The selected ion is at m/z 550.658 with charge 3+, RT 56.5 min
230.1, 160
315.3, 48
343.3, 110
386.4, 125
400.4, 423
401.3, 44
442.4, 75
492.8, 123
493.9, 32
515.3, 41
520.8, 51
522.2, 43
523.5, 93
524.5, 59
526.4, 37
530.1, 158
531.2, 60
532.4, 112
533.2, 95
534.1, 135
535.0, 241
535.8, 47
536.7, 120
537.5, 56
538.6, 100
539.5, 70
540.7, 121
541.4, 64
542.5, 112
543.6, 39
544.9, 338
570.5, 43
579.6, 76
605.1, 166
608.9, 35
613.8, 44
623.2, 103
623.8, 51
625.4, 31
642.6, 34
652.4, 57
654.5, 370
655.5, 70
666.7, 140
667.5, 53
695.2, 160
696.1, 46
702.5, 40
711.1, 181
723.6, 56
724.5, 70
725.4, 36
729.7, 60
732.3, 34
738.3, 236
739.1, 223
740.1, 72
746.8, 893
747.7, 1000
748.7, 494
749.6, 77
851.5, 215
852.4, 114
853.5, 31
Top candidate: (tmt)-LVK(tmt)PSSSSSGSR
P(correct): 99%
Molecular formula: C64[13C]8H126N18[15N]2O23; Calculated monoisotopic mass: 1648.9514 Da; Explained intensity: 30%; Source protein: CXADR-like membrane protein (CLMP, Q9H6B4); Protein positions: 284-295; Measured neutral mass: 1648.952 Da
What each peak is: {"851.5": "y9", "605.1": "y10++", "654.5": "y11++", "343.3": "b1", "442.4": "b2", "400.4": "b3++", "579.6": "b7++", "623.2": "b8++", "666.7": "b9++", "695.2": "b10++", "738.3": "b11++", "315.3": "a1", "544.9": "precursor-H2O+++", "852.4": "y9 isotope"}

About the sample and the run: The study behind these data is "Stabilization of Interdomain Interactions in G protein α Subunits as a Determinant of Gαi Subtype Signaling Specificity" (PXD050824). Source species: Homo sapiens. Proximity-labeling proteomics compared the interaction partners of the closely related G protein subunits Gαi1 and Gαi2 to explain why Gαi1 engages targets such as PDZ-RhoGEF more strongly. Labeled proteins were digested on bead, multiplexed with TMT 11-plex and fractionated, so each run mixes all conditions. The proteins had been digested by trypsin. Fragment spectra were generated by CID and measured on Orbitrap Fusion. Fragment m/z values are accurate only to about 0.5.